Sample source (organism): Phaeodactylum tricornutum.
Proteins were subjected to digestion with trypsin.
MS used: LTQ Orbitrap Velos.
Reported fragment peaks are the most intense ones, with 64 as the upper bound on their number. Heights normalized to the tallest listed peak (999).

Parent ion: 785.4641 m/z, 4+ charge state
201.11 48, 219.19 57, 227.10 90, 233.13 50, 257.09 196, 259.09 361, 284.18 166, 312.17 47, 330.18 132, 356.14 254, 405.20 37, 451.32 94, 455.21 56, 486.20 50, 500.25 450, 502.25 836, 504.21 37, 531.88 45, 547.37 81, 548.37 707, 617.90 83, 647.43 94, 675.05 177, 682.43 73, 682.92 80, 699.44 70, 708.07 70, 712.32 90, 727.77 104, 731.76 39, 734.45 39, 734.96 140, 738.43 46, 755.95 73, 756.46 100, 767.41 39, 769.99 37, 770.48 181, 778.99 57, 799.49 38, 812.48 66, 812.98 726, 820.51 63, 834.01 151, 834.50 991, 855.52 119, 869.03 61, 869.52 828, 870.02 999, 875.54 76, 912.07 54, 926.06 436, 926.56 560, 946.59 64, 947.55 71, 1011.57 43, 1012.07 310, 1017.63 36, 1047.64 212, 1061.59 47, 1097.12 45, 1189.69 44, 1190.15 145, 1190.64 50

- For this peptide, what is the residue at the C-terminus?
  The residue is lysine (K).

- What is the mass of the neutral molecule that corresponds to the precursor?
  The value is 3137.827 Da, the product of (m/z − 1.00728) and 4.

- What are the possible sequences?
  (+304.21)-K(+304.21)FPFGVLAAQPEEVAADLVPK(+304.21) [99%]

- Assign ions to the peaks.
  b10^2 (834.50) | y2 (548.37) | b13^2 (1012.07) | internal-PEE (356.14) | b9^2 (770.48) | b17^2 (1190.15) | b8^2 (734.96) | y1 (451.32) | y3 (647.43) | y5 (875.54) | b12^2 (947.55) | b7^2 (699.44) | y6 (946.59) | b14^2 (1061.59) | b15^2 (1097.12) | y7 (1017.63)

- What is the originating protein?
  Uncharacterized protein (PHATRDRAFT_44908, B7FW30), residues 798 to 818.

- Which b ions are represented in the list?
  b7, b8, b9, b10, b12, b13, b14, b15 and b17.

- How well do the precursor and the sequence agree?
  Calculation gives m/z 785.4637, hence an error of +0.5 ppm.